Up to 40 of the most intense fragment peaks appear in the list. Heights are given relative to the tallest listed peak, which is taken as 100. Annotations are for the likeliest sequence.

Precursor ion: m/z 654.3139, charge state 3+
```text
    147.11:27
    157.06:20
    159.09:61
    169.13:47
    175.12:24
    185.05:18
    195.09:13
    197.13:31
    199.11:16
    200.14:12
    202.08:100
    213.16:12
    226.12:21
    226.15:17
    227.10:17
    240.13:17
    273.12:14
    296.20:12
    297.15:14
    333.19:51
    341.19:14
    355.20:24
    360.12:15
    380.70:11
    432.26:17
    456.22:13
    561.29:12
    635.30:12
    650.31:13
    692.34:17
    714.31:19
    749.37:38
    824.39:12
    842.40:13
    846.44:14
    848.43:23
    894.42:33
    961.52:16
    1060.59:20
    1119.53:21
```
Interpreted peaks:
* 147.11 = y1
* 333.19 = y2
* 432.26 = y3
* 561.29 = y4
* 692.34 = y5
* 894.42 = y7
* 1119.53 = y9
* 226.15 = b2
* 355.20 = b3
* 842.40 = b7
* 635.30 = b11²⁺
* 824.39 = b7-H2O
* 297.15 = internal-PQA
* 360.12 = internal-PM(ox)D
* 714.31 = internal-PEKPM(ox)D
* 159.09 = W immonium
Putative peptide: KPEKPM(ox)DPQAMMEVWK 0.99
Molecular formula: C86H137N21O25S3
Calculated mass: 1959.9257 Da
Cleavages seen: 9 of 15
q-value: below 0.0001
Source protein: DUF1579 domain-containing protein (NITMOv2_0449, A0A0K2G7H0)
Position in protein: 26-41
Protein's organism: Nitrospira moscoviensis
Neutral mass: 1959.920 Da
Residues the ladder does not order: K1-P2, K4-D7, P8-Q9, A10-M11
Another precursor seems to contribute: SNAPVVSKPSENLNIVIVGHVDHGK (4+), giving b2 202.08, b3 273.12, y3 341.19, y4 456.22, y7 749.37, y8 848.43, y9 961.52, y10 1060.59

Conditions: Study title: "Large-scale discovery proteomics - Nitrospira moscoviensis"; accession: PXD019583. In terms of species, the sample is from Nitrospira moscoviensis. Recorded for this sample: run type: fraction series; strain: M-1; genome: NZ_CP011801.1; material: cells; medium: NOB mineral salts medium with nitrite; setting: membrane bioreactor, steady state; extract: soluble protein fraction, high pH reversed-phase fractionated; fraction: high pH fraction 6. Protease for the digest: trypsin. Which instrument? Q Exactive.